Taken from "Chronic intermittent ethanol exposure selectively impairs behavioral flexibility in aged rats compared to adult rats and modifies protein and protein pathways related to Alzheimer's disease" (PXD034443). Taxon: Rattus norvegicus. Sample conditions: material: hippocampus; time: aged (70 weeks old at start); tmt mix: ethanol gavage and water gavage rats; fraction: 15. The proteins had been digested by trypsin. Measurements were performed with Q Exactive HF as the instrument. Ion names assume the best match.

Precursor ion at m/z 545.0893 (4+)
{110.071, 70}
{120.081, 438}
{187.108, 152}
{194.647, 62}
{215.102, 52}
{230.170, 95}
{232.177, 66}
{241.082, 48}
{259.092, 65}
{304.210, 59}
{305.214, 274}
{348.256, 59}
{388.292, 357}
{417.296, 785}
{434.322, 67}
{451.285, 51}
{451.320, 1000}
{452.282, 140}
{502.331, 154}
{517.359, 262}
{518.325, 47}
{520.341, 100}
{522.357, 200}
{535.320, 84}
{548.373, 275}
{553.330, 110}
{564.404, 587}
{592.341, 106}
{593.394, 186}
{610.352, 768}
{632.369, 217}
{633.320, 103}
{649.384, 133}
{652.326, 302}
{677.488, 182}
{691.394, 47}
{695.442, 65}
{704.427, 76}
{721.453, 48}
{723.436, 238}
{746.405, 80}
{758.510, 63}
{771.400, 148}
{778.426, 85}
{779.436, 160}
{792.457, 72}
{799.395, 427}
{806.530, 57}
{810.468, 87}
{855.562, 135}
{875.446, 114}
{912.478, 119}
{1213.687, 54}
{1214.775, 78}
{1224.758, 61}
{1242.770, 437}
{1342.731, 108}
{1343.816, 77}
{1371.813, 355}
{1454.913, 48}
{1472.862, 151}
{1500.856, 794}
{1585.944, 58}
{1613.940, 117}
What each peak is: 120.081 is imm. F; 241.082 is internal-EE-H2O; 259.092 is internal-EE; 305.214 is cleaved tag; 451.320 is y1; 452.282 is b1; 502.331 is internal-SK(tmtpro)-H2O; 520.341 is internal-SK(tmtpro); 535.320 is b2-H2O; 553.330 is b2; 564.404 is y2; 592.341 is b3-H2O; 610.352 is b3; 649.384 is internal-SK(tmtpro)E; 677.488 is y3; 691.394 is internal-K(tmtpro)EE; 695.442 is a4; 723.436 is b4; 778.426 is internal-SK(tmtpro)EE; 792.457 is b5-H2O; 806.530 is y4; 810.468 is b5; 1214.775 is a6; 1224.758 is b6-H2O; 1242.770 is b6; 1343.816 is a7; 1371.813 is b7; 1454.913 is y7; 1472.862 is a8; 1500.856 is b8; 1585.944 is a9; 1613.940 is b9
ID: (tmtpro)-FTGLSK(tmtpro)EELLK(tmtpro) (99%)
Modified residues: a TMTpro tag on the N-terminus, a TMTpro tag on K6 and a TMTpro tag on K11
Chemical formula: C82[13C]21H172N16[15N]6O27
Calculated monoisotopic mass: 2176.3289 Da
Mass error: -0.4 ppm
Matched intensity: 58%
Bonds covered: 10 of 10
Species: Rattus norvegicus
Measured neutral mass: 2176.328 Da
Stretches of unproven order: none
Probable co-eluting peptide: (tmtpro)-VNNFPPLPK(tmtpro) [z=3] - 518.325 is b2; 548.373 is y2; 632.369 is b3; 758.510 is y4; 779.436 is b4; 855.562 is y5